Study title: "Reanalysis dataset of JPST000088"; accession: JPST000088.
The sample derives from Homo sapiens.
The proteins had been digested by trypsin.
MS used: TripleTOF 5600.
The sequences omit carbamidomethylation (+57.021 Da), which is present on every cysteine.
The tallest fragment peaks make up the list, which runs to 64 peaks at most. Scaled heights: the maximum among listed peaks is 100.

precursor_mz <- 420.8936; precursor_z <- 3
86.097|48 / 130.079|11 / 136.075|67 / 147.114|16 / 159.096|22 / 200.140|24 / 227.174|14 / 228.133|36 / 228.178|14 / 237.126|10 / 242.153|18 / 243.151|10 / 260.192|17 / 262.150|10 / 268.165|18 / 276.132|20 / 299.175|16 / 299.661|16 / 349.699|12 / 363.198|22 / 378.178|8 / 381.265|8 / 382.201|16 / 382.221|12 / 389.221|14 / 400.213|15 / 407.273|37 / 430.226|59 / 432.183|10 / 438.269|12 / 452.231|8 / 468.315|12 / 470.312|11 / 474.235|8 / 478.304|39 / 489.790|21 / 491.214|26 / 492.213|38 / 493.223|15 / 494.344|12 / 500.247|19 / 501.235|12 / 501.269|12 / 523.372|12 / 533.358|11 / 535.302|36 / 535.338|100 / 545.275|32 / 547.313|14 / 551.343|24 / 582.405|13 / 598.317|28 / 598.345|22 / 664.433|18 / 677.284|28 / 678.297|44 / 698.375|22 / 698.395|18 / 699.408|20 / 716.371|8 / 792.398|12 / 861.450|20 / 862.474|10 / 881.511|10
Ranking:
1) NIATYYGAFIK: almost certain
Mods: none | Chemical formula: C61H89N13O16 | Error: +3.1 ppm | Bond coverage: 8 of 10 | Observed mass: 1259.659 Da | Order not fixed by the main ion series: N1-I2, A8-F9
Peak identities:
* 86.097 = Imm-L/I
* 136.075 = Imm-Y
* 147.114 = y1
* 200.140 = a2
* 228.133 = b2
* 260.192 = y2
* 268.165 = y5^2+
* 299.175 = b3
* 349.699 = y6^2+
* 382.201 = b4-18
* 389.221 = internal-GAFI
* 400.213 = b4
* 478.304 = y4
* 545.275 = b5-18
* 698.395 = y6
* 861.450 = y7